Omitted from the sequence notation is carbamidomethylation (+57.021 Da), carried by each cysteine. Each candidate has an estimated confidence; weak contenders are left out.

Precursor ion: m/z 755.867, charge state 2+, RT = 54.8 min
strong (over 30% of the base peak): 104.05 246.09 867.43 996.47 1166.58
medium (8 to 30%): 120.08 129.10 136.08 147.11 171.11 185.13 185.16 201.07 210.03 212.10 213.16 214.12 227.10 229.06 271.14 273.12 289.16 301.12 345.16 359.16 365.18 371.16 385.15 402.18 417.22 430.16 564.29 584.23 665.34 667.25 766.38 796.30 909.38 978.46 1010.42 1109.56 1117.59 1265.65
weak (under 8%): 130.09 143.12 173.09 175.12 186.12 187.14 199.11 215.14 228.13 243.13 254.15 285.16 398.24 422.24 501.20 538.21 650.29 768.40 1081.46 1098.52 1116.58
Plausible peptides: {"MNVGLETTTFGAGGR": "almost certain"}
Modified residues: none; Chemical formula: C63H103N19O22S; Calculated mass: 1509.7246 Da; Bond coverage: 11 of 14; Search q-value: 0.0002; Protein's organism: Porites lobata; Observed mass: 1509.719 Da; Order not fixed by the main ion series: M1-N2, G11-A12
Assignments: 104.05 [imm(M)], 120.08 [imm(F)], 143.12 [int GL-CO], 171.11 [int GL], 175.12 [y1], 186.12 [int NV-CO], 214.12 [int NV], 215.14 [int LE-CO], 229.06 [b2-NH3], 243.13 [int LE], 246.09 [b2], 271.14 [int NVG], 289.16 [y3], 345.16 [b3], 385.15 [b4-NH3], 402.18 [b4], 417.22 [y5], 564.29 [y6], 665.34 [y7], 766.38 [y8], 867.43 [y9], 978.46 [y10-H2O], 996.47 [y10], 1109.56 [y11], 1166.58 [y12], 1265.65 [y13]

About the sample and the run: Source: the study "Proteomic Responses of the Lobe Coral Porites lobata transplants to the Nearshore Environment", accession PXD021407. Taxonomy: Porites lobata. Recorded for this sample: material: coral fragment; extract: host S9 post-mitochondrial protein fraction, tryptic digest. The proteins had been digested by trypsin. Note that the data were acquired on Q Exactive with HCD fragmentation.